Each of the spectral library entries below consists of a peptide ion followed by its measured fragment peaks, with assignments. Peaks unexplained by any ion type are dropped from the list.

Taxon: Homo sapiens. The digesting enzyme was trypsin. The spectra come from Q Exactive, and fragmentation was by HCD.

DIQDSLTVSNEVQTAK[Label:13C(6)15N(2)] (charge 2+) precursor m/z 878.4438
[1399.692, 28] <y13>,
[1284.673, 17] <y12>,
[1197.644, 25] <y11>,
[1084.572, 100] <y10>,
[983.518, 36] <y9>,
[884.458, 99] <y8>,
[797.421, 18] <y7>,
[755.367, 13] <b7-H2O>,
[654.313, 13] <b6-H2O>,
[559.234, 22] <b5>,
[554.344, 11] <y5>,
[541.228, 18] <b5-H2O>,
[455.272, 32] <y4>,
[437.264, 15] <y4-H2O>,
[357.177, 31] <b3>,
[331.124, 27] <internal QDS>,
[327.213, 31] <y3>,
[313.115, 26] <internal QDS-H2O>,
[244.094, 49] <internal QD>,
[229.119, 24] <b2>,
[226.165, 23] <y2>,
[201.124, 93] <a2>,
[101.072, 34] <imm Q>
Match confidence: almost certain, 99%

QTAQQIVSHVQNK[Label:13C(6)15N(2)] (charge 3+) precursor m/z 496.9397
[932.538, 19] <y8>,
[819.458, 55] <y7>,
[720.389, 100] <y6>,
[652.337, 25] <b6-H2O>,
[633.360, 46] <y5>,
[586.319, 36] <y10-NH3++>,
[585.829, 29] <y10-H2O++>,
[539.260, 56] <b5-H2O>,
[522.293, 37] <y9-NH3++>,
[521.799, 16] <y9-H2O++>,
[491.269, 25] <prec-NH3+++>,
[490.935, 23] <prec-H2O+++>,
[466.773, 17] <y8++>,
[411.200, 26] <b4-H2O>,
[410.237, 39] <y7++>,
[397.229, 38] <y3>,
[380.204, 29] <y3-NH3>,
[379.217, 17] <y3-H2O>,
[360.697, 42] <y6++>,
[324.167, 31] <internal VSH>,
[317.182, 16] <y5++>,
[301.151, 23] <b3>,
[283.139, 18] <b3-H2O>,
[269.171, 36] <y2>,
[225.099, 26] <internal SH>,
[213.160, 17] <internal IV>,
[212.104, 27] <b2-H2O>,
[200.103, 55] <internal AQ>,
[185.165, 24] <internal IV-CO>,
[155.127, 31] <y1>,
[137.117, 59] <y1-H2O>,
[110.072, 50] <imm H>,
[101.072, 96] <a1>
Match confidence: almost certain, 99%